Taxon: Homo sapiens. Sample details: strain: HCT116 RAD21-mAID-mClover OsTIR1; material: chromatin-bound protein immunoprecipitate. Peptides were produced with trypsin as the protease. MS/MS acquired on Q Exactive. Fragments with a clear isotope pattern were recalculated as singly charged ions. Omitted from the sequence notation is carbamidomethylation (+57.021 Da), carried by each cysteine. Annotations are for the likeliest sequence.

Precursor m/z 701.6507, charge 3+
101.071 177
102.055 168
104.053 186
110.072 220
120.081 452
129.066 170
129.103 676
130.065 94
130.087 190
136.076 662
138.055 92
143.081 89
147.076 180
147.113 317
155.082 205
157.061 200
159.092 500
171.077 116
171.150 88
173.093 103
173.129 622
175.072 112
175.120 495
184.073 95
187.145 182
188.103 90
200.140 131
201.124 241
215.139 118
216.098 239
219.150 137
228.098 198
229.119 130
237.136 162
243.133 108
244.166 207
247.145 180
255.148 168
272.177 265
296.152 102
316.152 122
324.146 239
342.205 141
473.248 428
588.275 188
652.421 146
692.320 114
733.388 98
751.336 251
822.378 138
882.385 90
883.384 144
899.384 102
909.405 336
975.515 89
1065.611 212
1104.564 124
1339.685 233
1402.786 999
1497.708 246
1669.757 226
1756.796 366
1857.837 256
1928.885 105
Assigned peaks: y1 175.120; y2 272.177; y4 473.248; y5 588.275; y6 751.336; y7 822.378; y8 909.405; y15 1669.757; y16 1756.796; y17 1857.837; y18 1928.885; b2 175.072; y2-NH3 255.148; b2-H2O 157.061; b3-H2O 228.098; a2 147.076; imm(Y) 136.076; imm(W) 159.092
Proposed sequence: SSATSGDIWPGLSAYDNSPR, carrying a sodium ion in place of a proton (+21.982 Da) at an undetermined site (confidence 90%)
From protein: Bcl-2-associated transcription factor 1 (BCLAF1, Q9NYF8)
Protein's organism: Homo sapiens
Observed mass: 2101.930 Da